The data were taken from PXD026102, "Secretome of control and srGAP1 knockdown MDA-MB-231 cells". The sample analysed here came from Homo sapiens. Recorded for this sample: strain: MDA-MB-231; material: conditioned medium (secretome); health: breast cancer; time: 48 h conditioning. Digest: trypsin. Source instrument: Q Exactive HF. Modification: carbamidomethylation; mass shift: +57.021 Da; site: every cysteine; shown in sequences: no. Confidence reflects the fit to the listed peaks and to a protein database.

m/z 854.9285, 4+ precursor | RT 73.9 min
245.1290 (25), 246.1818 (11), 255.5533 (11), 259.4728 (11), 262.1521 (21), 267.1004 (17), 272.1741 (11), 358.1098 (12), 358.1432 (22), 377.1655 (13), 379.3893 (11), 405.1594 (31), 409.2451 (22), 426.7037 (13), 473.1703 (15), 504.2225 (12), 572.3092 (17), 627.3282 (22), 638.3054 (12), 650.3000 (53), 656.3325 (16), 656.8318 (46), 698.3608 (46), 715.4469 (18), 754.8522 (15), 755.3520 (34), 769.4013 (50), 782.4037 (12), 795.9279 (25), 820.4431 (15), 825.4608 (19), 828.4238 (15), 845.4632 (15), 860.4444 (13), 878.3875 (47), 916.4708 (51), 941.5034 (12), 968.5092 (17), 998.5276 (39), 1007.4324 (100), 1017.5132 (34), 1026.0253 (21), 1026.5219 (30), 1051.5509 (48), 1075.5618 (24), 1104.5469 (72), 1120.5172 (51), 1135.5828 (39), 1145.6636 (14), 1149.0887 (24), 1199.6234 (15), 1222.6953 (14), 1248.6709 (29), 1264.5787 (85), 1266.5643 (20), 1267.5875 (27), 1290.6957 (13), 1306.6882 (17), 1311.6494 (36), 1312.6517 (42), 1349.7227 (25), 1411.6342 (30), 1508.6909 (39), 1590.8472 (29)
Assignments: y2 (246.1818) | y3 (409.2451) | y4 (572.3092) | y6 (828.4238) | y7 (941.5034) | y8 (998.5276) | y9 (1135.5828) | y10 (1248.6709) | y11 (1349.7227) | y16^2 (968.5092) | y17^2 (1026.0253) | y18^2 (1075.5618) | y19^2 (1149.0887) | b5 (650.3000) | b7 (878.3875) | b8 (1007.4324) | b8^2 (504.2225) | b9 (1120.5172) | b10 (1267.5875) | y17-NH3^2 (1017.5132) | internal PME (358.1432) | internal DPME (473.1703) | y17^2 M+1 (1026.5219)
Peptide matches: {"KFMQDPMEIFVDDETKLTLHGLQQYYVK": 0.99}
PTMs: none | Formula: C156H238N36O46S2 | Calculated monoisotopic mass: 3415.6832 Da | Share of listed intensity explained: 39% | Bond coverage: 16 of 27